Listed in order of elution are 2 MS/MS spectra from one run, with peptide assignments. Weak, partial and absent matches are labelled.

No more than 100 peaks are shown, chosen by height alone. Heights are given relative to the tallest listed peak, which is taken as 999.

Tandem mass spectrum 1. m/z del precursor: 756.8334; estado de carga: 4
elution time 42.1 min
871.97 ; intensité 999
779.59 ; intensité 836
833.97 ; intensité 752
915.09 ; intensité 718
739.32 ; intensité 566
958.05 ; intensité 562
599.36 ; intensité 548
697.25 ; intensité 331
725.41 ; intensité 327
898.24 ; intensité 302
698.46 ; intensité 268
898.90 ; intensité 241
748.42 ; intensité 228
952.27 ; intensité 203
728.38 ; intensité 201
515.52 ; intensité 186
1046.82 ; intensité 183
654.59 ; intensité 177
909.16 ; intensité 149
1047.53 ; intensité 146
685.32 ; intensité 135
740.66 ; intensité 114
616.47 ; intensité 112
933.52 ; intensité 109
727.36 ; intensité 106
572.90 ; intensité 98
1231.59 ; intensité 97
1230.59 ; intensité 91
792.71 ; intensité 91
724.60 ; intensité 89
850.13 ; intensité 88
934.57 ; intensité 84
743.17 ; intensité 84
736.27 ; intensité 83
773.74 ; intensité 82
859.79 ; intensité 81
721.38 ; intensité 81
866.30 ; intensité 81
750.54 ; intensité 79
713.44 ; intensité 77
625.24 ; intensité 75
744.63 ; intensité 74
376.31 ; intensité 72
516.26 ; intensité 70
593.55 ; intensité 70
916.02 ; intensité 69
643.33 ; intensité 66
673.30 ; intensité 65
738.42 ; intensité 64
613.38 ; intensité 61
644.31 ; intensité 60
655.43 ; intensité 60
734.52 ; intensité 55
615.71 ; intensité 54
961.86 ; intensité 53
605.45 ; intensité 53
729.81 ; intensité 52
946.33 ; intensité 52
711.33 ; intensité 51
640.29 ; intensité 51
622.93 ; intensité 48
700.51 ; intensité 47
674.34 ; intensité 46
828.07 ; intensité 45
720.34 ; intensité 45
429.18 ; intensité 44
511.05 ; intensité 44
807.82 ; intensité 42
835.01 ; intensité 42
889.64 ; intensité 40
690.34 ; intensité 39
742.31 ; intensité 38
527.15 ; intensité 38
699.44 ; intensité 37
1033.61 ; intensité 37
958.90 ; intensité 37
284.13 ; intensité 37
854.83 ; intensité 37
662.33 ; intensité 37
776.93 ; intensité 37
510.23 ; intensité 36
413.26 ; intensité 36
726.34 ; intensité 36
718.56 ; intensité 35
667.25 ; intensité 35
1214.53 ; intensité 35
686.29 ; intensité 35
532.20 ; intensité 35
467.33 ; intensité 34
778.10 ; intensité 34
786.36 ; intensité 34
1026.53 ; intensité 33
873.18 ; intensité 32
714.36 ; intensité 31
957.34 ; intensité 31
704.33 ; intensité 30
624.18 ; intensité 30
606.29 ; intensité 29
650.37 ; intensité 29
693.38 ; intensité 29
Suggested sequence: GPEENYSRPEAPNEFYDGDHDNDK(tmt)
Reliability: 99%
Elemental formula: C126[13C]4H183N34[15N]O49
Theoretical neutral mass: 3023.3008 Da
Explained intensity: 18%
Backbone bonds with an ion: 12 of 23
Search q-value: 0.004
Precursor neutral mass: 3023.304 Da
Order not fixed by the main ion series: G1-E3, S7-R8, P9-A11, P12-N13, E14-F15, D17-H20, N22-D23
Matched peaks: {"284.13": "b_3", "376.31": "y_1", "413.26": "b_4", "510.23": "b_5-17", "515.52": "y_7^2 or b_9^2", "527.15": "b_5", "572.90": "y_8^2", "599.36": "y_13^3", "605.45": "y_3", "654.59": "y_9^2", "673.30": "b_6-17", "690.34": "b_6", "720.34": "y_4", "721.38": "b_13^2", "859.79": "b_15^2", "898.24": "y_13^2", "933.52": "y_14^2 or b_8", "1046.82": "y_16^2", "1230.59": "b_11"}

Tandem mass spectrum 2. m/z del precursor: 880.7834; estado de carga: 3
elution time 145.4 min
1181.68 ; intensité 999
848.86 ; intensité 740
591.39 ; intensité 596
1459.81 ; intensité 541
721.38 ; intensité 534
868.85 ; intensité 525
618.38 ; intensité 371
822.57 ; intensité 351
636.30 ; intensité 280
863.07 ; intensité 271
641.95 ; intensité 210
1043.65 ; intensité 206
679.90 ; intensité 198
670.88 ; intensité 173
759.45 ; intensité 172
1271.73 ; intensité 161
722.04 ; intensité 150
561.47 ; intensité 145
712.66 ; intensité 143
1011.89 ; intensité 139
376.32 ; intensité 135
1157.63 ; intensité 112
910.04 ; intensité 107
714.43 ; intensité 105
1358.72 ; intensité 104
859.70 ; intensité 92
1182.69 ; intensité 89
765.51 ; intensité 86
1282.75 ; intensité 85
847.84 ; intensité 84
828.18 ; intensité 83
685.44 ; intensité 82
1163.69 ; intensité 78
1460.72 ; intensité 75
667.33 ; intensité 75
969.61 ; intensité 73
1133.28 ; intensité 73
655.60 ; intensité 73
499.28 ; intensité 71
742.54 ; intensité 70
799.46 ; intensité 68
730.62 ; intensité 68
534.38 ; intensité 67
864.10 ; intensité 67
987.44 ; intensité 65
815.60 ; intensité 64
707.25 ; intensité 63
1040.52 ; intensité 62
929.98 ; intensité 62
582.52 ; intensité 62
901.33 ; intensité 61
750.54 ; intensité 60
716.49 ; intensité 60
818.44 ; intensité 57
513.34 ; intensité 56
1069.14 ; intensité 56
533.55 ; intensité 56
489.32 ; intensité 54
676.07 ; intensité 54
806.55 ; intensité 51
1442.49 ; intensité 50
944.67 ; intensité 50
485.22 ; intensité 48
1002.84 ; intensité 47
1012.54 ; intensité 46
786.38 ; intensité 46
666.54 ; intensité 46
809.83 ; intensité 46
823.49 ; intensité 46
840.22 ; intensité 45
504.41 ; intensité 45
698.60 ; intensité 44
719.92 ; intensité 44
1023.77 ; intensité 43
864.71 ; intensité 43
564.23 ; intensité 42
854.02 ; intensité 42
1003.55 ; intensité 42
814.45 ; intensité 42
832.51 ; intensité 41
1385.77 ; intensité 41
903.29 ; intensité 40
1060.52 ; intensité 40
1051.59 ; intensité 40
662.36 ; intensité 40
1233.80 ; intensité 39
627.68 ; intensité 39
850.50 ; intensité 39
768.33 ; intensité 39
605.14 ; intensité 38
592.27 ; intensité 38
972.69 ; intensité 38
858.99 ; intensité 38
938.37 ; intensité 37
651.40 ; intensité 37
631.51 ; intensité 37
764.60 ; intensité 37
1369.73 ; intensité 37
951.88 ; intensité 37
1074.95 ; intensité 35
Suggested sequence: (tmt)-IGGDAATT(fo)VNNSTPDFGFGGQK(tmt)
Reliability: 70%
Lower-ranked matches: (tmt)-IGGDAAT(fo)TVNNSTPDFGFGGQK(tmt) [15%]; other [15%]
Precursor neutral mass: 2639.328 Da
Matched peaks under the best match: {"376.32": "y_1", "504.41": "y_2", "561.47": "y_3", "591.39": "y_9^2", "618.38": "y_4", "636.30": "b_11^2", "641.95": "y_10^2", "670.88": "b_12-18^2", "679.90": "b_12^2", "685.44": "y_11^2", "714.43": "b_6", "721.38": "b_13-18^2", "742.54": "y_12^2", "765.51": "y_5", "799.46": "y_13^2", "815.60": "b_7", "822.57": "y_6", "823.49": "y_6 isotope", "848.86": "y_14^2", "910.04": "b_16^2", "944.67": "b_8", "969.61": "y_7", "1011.89": "b_18^2", "1040.52": "b_19^2", "1043.65": "b_9", "1157.63": "b_10", "1163.69": "y_9-18", "1181.68": "y_9", "1182.69": "y_9 isotope", "1271.73": "b_11", "1282.75": "y_10", "1358.72": "b_12", "1369.73": "y_11", "1459.81": "b_13", "1460.72": "b_13 isotope"}

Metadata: The specimen is from Homo sapiens. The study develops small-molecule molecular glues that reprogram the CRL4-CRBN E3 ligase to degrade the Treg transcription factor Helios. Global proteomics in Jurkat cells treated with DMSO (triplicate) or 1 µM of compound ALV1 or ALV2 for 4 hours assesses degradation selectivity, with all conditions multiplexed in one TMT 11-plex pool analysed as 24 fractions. Recorded for this sample: run type: fraction series; strain: Jurkat; material: cells; health: T-cell acute lymphoblastic leukemia cell line; time: 4 hours; tmt channels: vehicle (DMSO) x3, ALV1 1 µM, ALV2 1 µM; fraction: 13. Proteolysis was carried out with trypsin. The mass spectrometer used was Orbitrap Fusion Lumos, with CID as the fragmentation method. The fragment scans are low resolution (about ±0.5 m/z).